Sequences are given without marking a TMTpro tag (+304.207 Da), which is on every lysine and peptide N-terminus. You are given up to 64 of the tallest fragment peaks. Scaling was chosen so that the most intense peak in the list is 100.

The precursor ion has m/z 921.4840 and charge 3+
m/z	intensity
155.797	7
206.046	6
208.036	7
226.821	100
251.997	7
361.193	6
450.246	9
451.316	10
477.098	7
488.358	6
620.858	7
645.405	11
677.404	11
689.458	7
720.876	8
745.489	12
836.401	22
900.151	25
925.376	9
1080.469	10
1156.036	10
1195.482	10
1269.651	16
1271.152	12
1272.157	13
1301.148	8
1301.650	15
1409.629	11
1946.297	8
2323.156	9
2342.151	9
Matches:
- KIM[+15.9949]NELITDEDWAEFQR	90%
Modified residues: oxidation on M3
Residues whose order the peaks leave open: K1-E5, I7-D9, E10-D11, W12-E14, F15-R17
Annotation:
- 900.151: parent-64^3
- 836.401: y6
- 677.404: b6^2
- 1409.629: y11
- 1080.469: y8
- 450.246: y3
- 620.858: b5^2

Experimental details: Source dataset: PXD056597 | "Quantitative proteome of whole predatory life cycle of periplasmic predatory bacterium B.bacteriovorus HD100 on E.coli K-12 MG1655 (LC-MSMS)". Sample origin: Bdellovibrio bacteriovorus HD100. The digesting enzyme was trypsin. Spectra from Orbitrap Fusion Lumos.